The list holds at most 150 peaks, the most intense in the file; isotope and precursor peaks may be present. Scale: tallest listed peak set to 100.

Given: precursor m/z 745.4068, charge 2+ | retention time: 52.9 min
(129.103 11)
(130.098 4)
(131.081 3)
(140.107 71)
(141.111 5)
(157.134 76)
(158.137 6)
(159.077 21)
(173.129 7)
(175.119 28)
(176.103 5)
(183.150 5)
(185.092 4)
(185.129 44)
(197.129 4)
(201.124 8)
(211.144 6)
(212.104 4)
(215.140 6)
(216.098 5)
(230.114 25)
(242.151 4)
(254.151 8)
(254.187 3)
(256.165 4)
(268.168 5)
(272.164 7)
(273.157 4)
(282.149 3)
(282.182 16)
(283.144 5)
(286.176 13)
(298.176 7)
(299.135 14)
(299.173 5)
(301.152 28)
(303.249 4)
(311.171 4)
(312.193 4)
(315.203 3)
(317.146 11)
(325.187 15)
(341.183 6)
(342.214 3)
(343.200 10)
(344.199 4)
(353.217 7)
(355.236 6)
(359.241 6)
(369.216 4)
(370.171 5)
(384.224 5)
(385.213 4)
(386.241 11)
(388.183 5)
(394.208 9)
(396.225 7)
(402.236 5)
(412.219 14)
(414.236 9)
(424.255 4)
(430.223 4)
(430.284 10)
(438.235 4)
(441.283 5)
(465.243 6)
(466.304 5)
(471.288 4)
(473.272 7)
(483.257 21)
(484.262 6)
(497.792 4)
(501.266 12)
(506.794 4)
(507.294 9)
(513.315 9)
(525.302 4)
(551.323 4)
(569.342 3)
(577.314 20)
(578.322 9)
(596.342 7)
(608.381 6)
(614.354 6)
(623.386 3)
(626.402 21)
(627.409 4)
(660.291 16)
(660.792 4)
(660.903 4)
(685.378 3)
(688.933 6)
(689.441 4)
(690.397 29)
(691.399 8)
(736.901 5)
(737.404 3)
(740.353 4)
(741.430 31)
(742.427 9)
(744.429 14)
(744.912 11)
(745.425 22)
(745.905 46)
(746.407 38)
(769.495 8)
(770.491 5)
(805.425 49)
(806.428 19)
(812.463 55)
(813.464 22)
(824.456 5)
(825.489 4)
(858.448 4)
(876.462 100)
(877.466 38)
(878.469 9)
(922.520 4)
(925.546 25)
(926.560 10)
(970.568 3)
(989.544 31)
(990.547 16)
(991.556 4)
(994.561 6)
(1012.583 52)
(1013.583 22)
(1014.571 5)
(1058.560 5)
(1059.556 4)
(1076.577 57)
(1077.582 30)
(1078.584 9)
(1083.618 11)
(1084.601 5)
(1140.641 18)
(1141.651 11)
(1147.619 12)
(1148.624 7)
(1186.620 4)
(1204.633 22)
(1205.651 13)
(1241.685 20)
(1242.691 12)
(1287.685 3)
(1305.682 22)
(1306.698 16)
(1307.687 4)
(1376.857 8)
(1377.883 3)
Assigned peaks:
175.119 y1 +R
359.241 y2 +K[+56.0262]
430.284 y3 +A
577.314 y4 +M[+15.9949]
690.397 y5 +I
805.425 y6 +D
876.462 y7 +A
989.544 y8 +L
1076.577 y9 +S
1147.619 y10 +A
1204.633 y11 +G
1305.682 y12 +T
185.129 b2 +AI
286.176 b3 +T
343.200 b4 +G
414.236 b5 +A
501.266 b6 +S
614.354 b7 +L
342.214 y2-NH3
513.315 y4-CH4SO
626.402 y5-CH4SO
741.430 y6-CH4SO
812.463 y7-CH4SO
858.448 y7-H2O
430.223 y7-NH3^2+
925.546 y8-CH4SO
1012.583 y9-CH4SO
1058.560 y9-H2O
1083.618 y10-CH4SO
1140.641 y11-CH4SO
1186.620 y11-H2O
1241.685 y12-CH4SO
1287.685 y12-H2O
268.168 b3-H2O
325.187 b4-H2O
396.225 b5-H2O
483.257 b6-H2O
596.342 b7-H2O
157.134 a2
315.203 a4
386.241 a5
473.272 a6
736.901 p-NH3^2+
131.081 TG-CO internal
159.077 TG internal
173.129 SL-CO internal
197.129 IT-H2O internal
201.124 SL internal
212.104 TGA-H2O internal
215.140 IT internal
216.098 GAS internal
230.114 TGA internal
256.165 AK[+56.0262] internal
317.146 TGAS internal
158.137 a2 M+1
484.262 b6-H2O M+1
578.322 y4 M+1
627.409 y5-CH4SO M+1
691.399 y5 M+1
737.404 p-NH3^2+ M+1
742.427 y6-CH4SO M+1
806.428 y6 M+1
813.464 y7-CH4SO M+1
877.466 y7 M+1
878.469 y7 M+2
990.547 y8 M+1
991.556 y8 M+2
1013.583 y9-CH4SO M+1
1059.556 y9-H2O M+1
1077.582 y9 M+1
1078.584 y9 M+2
1141.651 y11-CH4SO M+1
1148.624 y10 M+1
1242.691 y12-CH4SO M+1
Best candidate: AITGASLADIM[+15.9949]AK[+56.0262]R - 0.90
Calculated mass: 1488.7970 Da
Intensity explained: 66%
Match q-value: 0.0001
Source protein: Large ribosomal subunit protein eL24 (RPL24, P83731)
Position in protein: 81-94
Measured neutral mass: 1488.799 Da
Residues whose order the peaks leave open: A1-I2

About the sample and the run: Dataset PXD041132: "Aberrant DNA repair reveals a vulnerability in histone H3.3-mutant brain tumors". This one is from Homo sapiens. Experimental condition: strain: U2OS; material: cells (histone gel bands from total extract). Digestion enzyme: trypsin. The measurements used Q Exactive HF as the mass spectrometer and HCD for fragmentation.